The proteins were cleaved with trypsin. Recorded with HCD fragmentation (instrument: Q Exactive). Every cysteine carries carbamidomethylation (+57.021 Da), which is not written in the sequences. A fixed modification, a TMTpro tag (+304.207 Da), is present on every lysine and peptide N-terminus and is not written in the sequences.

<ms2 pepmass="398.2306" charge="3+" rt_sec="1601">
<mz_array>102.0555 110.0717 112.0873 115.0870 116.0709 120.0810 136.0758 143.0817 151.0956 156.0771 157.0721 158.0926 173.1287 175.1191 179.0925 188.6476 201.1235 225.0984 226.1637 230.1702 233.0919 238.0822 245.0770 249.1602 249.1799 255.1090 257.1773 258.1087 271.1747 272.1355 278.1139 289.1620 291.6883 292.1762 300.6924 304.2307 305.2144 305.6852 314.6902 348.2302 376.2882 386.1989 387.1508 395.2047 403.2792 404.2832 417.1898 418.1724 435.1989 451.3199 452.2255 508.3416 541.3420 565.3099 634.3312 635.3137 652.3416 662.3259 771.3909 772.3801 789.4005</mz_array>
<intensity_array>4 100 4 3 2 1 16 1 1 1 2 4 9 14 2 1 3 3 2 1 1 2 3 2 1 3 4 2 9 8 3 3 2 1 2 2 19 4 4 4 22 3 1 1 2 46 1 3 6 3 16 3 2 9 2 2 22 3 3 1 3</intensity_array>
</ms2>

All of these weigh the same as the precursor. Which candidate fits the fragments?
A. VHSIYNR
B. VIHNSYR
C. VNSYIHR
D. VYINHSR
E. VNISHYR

A

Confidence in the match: 99%
Marked peaks: 110.0717 = immonium H, 112.0873 = immonium R-NH3, 136.0758 = immonium Y, 158.0926 = y1-NH3, 173.1287 = int SI-CO, 175.1191 = y1, 201.1235 = int SI, 225.0984 = int HS, 271.1747 = b2++, 272.1355 = y2-NH3, 278.1139 = int YN, 289.1620 = y2, 305.2144 = tag ion, 305.6852 = b3-H2O++, 314.6902 = b3++, 376.2882 = a1, 386.1989 = y6-H2O++, 395.2047 = y6++, 404.2832 = b1, 435.1989 = y3-NH3, 452.2255 = y3, 541.3420 = b2, 565.3099 = y4, 634.3312 = y5-H2O, 635.3137 = y5-NH3, 652.3416 = y5, 771.3909 = y6-H2O, 772.3801 = y6-NH3, 789.4005 = y6